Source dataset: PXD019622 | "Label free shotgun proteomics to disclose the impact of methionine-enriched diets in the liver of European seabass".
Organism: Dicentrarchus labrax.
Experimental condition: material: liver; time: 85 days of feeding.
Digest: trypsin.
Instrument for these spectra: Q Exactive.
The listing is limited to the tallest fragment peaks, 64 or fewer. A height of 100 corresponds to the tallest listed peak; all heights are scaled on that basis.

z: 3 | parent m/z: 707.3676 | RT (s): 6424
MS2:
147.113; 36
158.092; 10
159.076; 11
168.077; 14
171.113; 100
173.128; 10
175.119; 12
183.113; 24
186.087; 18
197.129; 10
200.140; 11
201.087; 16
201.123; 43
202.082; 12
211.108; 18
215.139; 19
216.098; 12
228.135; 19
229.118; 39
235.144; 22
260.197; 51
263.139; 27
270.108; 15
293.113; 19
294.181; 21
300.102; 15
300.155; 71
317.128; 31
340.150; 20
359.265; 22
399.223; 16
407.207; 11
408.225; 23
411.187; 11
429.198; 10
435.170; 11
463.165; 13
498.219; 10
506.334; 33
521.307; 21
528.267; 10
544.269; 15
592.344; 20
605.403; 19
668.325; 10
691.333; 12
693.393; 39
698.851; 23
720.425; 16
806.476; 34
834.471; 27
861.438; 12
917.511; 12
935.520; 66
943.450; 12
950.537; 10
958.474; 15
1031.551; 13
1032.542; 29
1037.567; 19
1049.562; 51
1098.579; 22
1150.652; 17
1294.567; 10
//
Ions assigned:
y(1)	147.11
y(2)	260.20
y(3)	359.27
y(4)	506.33
y(5)	605.40
y(6)	720.43
y(7)	834.47
y(8)	935.52
y(9)	1049.56
y(16) 2+	861.44
b(2)	171.11
b(3)	300.16
b(4)	399.22
b(5)	528.27
y(8)-H2O	917.51
y(9)-H2O	1031.55
y(9)-NH3	1032.54
b(7)-H2O	668.33
internal AS	159.08
internal NL-CO	200.14
internal EA	201.09
internal VE-CO	201.12
internal SN	202.08
internal VE-H2O	211.11
internal NT	216.10
internal NL	228.14
internal VE	229.12
internal EVEA	429.20
Top candidate: AVEVEASASNLNTNDVFVLK
Match probability: 99%
PTMs: none
Molecular formula: C92H150N24O33
Monoisotopic mass: 2119.0797 Da
Explained intensity: 55%
Backbone bonds with an ion: 13 of 19
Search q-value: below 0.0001
Order taken from the database: A1-V2, A6-L11